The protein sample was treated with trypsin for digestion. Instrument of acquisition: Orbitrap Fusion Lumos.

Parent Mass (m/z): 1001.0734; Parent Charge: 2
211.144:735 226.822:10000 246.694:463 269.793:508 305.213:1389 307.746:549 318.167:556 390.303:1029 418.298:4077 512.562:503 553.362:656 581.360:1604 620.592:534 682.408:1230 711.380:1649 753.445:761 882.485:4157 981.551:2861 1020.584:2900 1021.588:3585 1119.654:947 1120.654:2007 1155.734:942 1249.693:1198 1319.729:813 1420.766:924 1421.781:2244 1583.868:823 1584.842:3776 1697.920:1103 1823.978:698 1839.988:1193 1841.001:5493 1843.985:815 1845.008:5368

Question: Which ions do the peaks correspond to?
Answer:
711.38,y5+
1020.58,y8+ +PVL
1119.65,y9+ +V
1319.73,y11+ +AE
1420.77,y12+ +T
418.30,b1+ +[TMTpro]-L
581.36,b2+ +Y
682.41,b3+ +T
753.45,b4+ +A
882.49,b5+ +E
981.55,b6+ +V
390.30,a1+
553.36,a2+
305.21,intact tag
1021.59,y8+ isotope

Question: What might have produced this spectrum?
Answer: {"[TMTpro]-LYTAEVPVLPLYYR": "99%"}